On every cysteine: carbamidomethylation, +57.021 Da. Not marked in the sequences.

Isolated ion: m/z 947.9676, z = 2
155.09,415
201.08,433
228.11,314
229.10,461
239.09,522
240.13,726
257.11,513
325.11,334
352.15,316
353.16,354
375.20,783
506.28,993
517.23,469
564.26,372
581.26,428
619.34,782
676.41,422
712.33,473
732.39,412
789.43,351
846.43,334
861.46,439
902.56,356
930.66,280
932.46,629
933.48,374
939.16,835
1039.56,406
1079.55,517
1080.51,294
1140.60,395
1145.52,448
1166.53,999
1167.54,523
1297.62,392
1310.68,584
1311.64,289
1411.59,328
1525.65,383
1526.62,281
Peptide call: QQLNNMSFAEIIMGYK[Label:13C(6)15N(2)], probability 99%
Formula: C77[13C]6H131N19[15N]2O25S2 | Calculated monoisotopic mass: 1893.9208 Da | Mass error: -0.1 ppm | Intensity explained: 72% | Bonds covered: 13 of 15 | Protein: Signal transducer and activator of transcription 3 (STAT3, P40763) | Observed mass: 1893.921 Da
Fragment assignments:
155.09,415 "y1"
201.08,433 "unassigned"
228.11,314 "unassigned"
229.10,461 "a2"
239.09,522 "b2-H2O"
240.13,726 "b2-NH3"
257.11,513 "b2"
325.11,334 "unassigned"
352.15,316 "b3-H2O"
353.16,354 "b3-NH3"
375.20,783 "y3"
506.28,993 "y4"
517.23,469 "unassigned"
564.26,372 "unassigned"
581.26,428 "b5-NH3"
619.34,782 "y5"
676.41,422 "unassigned"
712.33,473 "b6-NH3"
732.39,412 "y6"
789.43,351 "unassigned"
846.43,334 "unassigned"
861.46,439 "y7"
902.56,356 "unassigned"
930.66,280 "unassigned"
932.46,629 "y8"
933.48,374 "y8 iso1"
939.16,835 "precursor-H2O^2"
1039.56,406 "unassigned"
1079.55,517 "y9"
1080.51,294 "y9 iso1"
1140.60,395 "unassigned"
1145.52,448 "b10-H2O"
1166.53,999 "y10"
1167.54,523 "y10 iso1"
1297.62,392 "y11"
1310.68,584 "unassigned"
1311.64,289 "unassigned"
1411.59,328 "y12"
1525.65,383 "y13"
1526.62,281 "y13 iso1"

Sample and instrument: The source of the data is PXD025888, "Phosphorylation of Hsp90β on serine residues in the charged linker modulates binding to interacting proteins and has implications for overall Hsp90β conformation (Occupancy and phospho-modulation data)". This sample is of Homo sapiens origin. Note that the instrument was Orbitrap Fusion. MS2 resolution: low (0.5 m/z tolerance).